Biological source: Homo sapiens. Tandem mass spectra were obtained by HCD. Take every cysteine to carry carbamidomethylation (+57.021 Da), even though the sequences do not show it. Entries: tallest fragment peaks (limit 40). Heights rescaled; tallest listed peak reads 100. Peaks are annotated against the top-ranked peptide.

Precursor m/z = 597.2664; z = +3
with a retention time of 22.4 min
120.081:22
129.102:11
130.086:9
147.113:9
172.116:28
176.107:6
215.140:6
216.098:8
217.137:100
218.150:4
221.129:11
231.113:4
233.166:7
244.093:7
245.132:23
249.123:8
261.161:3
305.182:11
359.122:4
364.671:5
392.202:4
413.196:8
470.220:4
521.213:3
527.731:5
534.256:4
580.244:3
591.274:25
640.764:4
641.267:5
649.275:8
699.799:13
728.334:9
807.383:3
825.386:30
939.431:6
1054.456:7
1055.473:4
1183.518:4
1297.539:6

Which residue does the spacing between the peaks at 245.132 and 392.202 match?
The gap comes to 147.070. The residue that fits is phenylalanine (F), residue mass 147.068.

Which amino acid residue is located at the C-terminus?
Lysine [K].

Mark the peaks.
mz,ion
217.137,a_2
825.386,y_8
591.274,y_6
245.132,b_2
120.081,imm(F)
699.799,y_13(2+)
129.102,y_1-H2O
221.129,internal-FT-CO
305.182,y_3
130.086,y_1-NH3
147.113,y_1
728.334,y_7
249.123,internal-FT
216.098,internal-TN
649.275,y_12(2+)
413.196,y_8(2+)
1054.456,y_10
233.166,internal-LF-CO
244.093,internal-NE
1297.539,y_12
939.431,y_9
364.671,y_7(2+)
527.731,y_10(2+)
641.267,y_12-NH3(2+) isotope
218.150,y_2
231.113,internal-FT-H2O
392.202,b_3
640.764,y_12-NH3(2+)
534.256,y_5
359.122,internal-NED
470.220,y_9(2+)
261.161,internal-LF
521.213,internal-PHGND
807.383,y_8-H2O

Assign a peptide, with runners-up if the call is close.
  MLFTNEDNPHGNDSAK (confidence 99%)

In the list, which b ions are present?
b2 and b3.

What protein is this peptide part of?
X-ray repair cross-complementing protein 6 (XRCC6, P12956), residues 167 to 182.

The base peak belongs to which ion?
m/z 217.137 corresponds to a_2, i.e. the first 2 residues (ML), charge 1+, minus CO.

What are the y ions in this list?
y1, y2, y3, y5, y6, y7, y8, y9, y10, y12 and y13.